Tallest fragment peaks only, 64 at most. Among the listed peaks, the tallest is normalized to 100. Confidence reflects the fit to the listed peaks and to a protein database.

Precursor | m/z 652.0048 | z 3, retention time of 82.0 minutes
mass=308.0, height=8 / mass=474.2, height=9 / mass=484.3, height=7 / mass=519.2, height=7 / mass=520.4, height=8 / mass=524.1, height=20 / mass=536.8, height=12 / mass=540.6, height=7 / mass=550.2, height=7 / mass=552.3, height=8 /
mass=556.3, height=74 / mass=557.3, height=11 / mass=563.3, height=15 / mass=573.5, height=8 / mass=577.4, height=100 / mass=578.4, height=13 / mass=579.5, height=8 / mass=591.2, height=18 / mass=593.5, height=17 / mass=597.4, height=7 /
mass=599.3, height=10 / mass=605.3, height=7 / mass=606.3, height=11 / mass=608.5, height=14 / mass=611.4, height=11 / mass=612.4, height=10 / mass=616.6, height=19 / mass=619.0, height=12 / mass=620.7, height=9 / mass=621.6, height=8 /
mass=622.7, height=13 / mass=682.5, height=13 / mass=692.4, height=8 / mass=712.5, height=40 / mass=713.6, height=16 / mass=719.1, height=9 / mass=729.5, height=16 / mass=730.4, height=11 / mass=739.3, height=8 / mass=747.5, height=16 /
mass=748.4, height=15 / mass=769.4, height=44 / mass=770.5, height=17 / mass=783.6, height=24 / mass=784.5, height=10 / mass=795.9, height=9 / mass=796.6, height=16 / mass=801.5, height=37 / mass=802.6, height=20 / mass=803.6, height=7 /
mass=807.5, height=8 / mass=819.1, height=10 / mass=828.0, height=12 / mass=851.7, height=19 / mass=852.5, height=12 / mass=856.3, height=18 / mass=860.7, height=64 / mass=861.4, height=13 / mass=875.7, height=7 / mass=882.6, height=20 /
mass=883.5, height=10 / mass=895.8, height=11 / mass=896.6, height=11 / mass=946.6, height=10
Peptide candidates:
1) YAELKPVPC[+71.0371]LSYSDAVK [moderate]
Measured neutral mass: 1952.993 Da
Peaks accounted for: 577.4 y10 2+ | 860.7 y15 2+ | 769.4 y7 | 801.5 b7 | 802.6 b7 M+1 | 882.6 y8 | 593.5 b10 2+ | 770.5 y7 M+1 | 682.5 y6 | 536.8 b9 2+ | 883.5 y8 M+1 | 795.9 y14 2+ | 605.3 b5 | 519.2 y5

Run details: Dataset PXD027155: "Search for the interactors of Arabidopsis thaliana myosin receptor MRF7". Derived from Arabidopsis thaliana. Sample conditions: strain: Col-0; material: whole seedlings; genotype: overexpression of GFP-ΔMRF7 (lacking DUF593); treatment: GFP-Trap pull-down; time: 2 weeks; medium: half-strength MS agar; extract: GFP-Trap co-immunoprecipitate, in-gel trypsin digest. Protein digestion was performed with trypsin. Setup: LTQ Orbitrap Velos, CID. Fragment tolerance: 0.5 m/z.